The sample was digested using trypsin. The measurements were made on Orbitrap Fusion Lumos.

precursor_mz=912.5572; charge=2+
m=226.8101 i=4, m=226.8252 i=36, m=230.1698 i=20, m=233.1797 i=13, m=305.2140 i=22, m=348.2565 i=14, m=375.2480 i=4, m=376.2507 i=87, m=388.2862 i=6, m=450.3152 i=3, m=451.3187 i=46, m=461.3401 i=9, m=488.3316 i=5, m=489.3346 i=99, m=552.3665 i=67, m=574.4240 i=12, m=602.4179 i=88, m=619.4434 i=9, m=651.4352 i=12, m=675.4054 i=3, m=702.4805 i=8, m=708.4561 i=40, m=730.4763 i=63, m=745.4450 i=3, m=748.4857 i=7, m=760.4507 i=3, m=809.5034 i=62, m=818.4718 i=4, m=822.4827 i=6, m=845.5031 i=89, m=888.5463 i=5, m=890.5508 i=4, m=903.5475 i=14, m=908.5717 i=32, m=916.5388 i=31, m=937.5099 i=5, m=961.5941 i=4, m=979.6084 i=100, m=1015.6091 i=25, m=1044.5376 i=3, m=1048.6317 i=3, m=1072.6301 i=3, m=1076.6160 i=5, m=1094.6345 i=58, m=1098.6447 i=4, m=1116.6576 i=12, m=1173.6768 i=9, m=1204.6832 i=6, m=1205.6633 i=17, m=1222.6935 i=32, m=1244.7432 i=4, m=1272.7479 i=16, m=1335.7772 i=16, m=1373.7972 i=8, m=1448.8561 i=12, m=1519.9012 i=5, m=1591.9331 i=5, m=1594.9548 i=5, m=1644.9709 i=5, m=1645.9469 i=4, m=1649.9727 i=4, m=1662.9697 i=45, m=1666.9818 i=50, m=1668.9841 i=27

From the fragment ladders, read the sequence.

A neutral mass of 1823.100 Da follows from the precursor at m/z 912.5572 with charge 2+.

The y ladder begins at 19.018 (water plus a proton) and is read from the C-terminus:
y1 451.3187: +432.3009 = K(+304.21)
y2 552.3665: +101.0478 = T
y3 651.4352: +99.0687 = V
y4 708.4561: +57.0209 = G
y5 809.5034: +101.0473 = T
y6 908.5717: +99.0683 = V
y7 979.6084: +71.0367 = A
y8 1094.6345: +115.0261 = a gap consistent with D
y9 1222.6935: +128.0590 = Q
y10 1335.7772: +113.0837 = L/I
y11 1448.8561: +113.0789 = L/I
Last y ion to whole peptide (MH+): 375.25 = A with the terminal +304.21

b ions read from the N-terminal end; the starting point is a proton (1.007):
b1 376.2507: +375.2434 = A with the terminal +304.21
b2 489.3346: +113.0839 = L/I
b3 602.4179: +113.0833 = L/I
b4 730.4763: +128.0584 = Q
b5 845.5031: +115.0268 = a gap consistent with D
b6 916.5388: +71.0357 = A
b7 1015.6091: +99.0703 = V
b8 1116.6576: +101.0485 = T
b9 1173.6768: +57.0192 = G
b10 1272.7479: +99.0711 = V
b11 1373.7972: +101.0493 = T
Final b -> MH+ less water: 432.30 = K(+304.21)

These steps get as far as [+304.2071]-ALLQ<gap 115.0268>AVTGVTK[+304.2071], leaving the gaps open. Mass does not tell L from I, so L stands for either.

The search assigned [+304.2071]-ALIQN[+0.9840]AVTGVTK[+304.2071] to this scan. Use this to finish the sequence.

115.0268 = N[+0.9840] (calculated 115.027)
The whole peptide comes to 1823.101 Da, against 1823.100 measured.

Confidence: high, 99%
Assigned peaks: 451.3187 = y1; 552.3665 = y2; 651.4352 = y3; 708.4561 = y4; 809.5034 = y5; 908.5717 = y6; 979.6084 = y7; 1094.6345 = y8; 1222.6935 = y9; 1335.7772 = y10; 1448.8561 = y11; 376.2507 = b1; 489.3346 = b2; 602.4179 = b3; 730.4763 = b4; 845.5031 = b5; 916.5388 = b6; 1015.6091 = b7; 1116.6576 = b8; 1173.6768 = b9; 1272.7479 = b10; 1373.7972 = b11; 961.5941 = y7-H2O; 1076.6160 = y8-H2O; 1204.6832 = y9-H2O; 1205.6633 = y9-NH3; 1098.6447 = b8-H2O; 348.2565 = a1; 461.3401 = a2; 574.4240 = a3; 702.4805 = a4; 888.5463 = a6; 1244.7432 = a10; 903.5475 = p-H2O++; 305.2140 = tag ion